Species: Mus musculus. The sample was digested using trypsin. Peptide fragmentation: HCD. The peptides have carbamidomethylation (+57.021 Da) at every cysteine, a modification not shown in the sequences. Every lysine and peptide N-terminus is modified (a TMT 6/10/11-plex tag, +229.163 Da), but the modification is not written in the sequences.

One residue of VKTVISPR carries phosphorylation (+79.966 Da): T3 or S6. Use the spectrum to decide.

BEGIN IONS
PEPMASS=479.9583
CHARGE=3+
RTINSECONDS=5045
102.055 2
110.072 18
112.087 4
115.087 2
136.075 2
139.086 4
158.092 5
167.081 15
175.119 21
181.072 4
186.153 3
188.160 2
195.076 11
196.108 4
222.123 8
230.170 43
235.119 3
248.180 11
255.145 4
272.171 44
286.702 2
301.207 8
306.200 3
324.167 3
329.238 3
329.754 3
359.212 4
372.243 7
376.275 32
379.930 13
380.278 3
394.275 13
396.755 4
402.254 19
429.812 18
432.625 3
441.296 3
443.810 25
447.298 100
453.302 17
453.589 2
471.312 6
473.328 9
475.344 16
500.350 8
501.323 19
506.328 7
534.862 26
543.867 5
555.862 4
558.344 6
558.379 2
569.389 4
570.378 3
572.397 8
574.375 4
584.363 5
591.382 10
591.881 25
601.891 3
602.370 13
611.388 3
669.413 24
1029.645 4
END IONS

Ion evidence (b(3) 2+ at 394.275, b(4) 2+ at 443.810 and b(5) 2+ at 500.350) fits S6, not T3. The modification is on S6: VKTVIS[Phospho]PR.

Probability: 0.99
Assigned peaks: y(1) 175.119, y(2) 272.171, b(1) 329.238, b(3) 2+ 394.275, b(4) 2+ 443.810, b(5) 2+ 500.350, y(1)-NH3 158.092, y(2)-NH3 255.145, y(7)-H3PO4 2+ 506.328, b(6)-H3PO4 2+ 534.862, prec-H3PO4 3+ 447.298, internal KTV 558.379, imm. R-NH3 112.087, whole tag 230.170